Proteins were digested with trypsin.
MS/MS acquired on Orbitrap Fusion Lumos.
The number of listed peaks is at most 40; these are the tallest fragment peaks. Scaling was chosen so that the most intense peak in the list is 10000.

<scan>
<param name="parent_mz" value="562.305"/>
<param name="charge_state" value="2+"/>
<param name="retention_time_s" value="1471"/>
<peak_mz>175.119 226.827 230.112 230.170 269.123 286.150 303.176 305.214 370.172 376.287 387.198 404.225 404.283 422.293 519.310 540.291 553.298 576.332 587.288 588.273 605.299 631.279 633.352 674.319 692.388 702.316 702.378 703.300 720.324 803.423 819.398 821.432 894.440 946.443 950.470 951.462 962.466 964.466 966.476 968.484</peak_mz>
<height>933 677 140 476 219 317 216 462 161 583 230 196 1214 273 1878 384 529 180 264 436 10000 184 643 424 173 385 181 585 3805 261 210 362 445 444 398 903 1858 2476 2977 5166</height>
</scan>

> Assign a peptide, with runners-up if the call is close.
[TMTpro]-VN[Deamidated]GGSTQR
Probability correct: 99%

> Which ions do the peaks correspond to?
y6 (605.299), y7 (720.324), b2 (519.310), b1 (404.283), y1 (175.119), b4 (633.352), y7-NH3 (703.300), a1 (376.287), parent-H2O^2 (553.298), whole tag (305.214), y6-NH3 (588.273), y7-H2O (702.316), b6 (821.432), y2-NH3 (286.150), y6-H2O (587.288), b6-H2O (803.423), y3-NH3 (387.198), y2 (303.176), y3 (404.225), b5-H2O (702.378), b3 (576.332), internal TQ (230.112)

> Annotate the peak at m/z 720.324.
It is y7 at m/z 720.324: the last 7 residues (NGGSTQR), charge 1+.

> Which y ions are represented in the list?
y1, y2, y3, y6 and y7.

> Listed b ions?
b1, b2, b3, b4 and b6.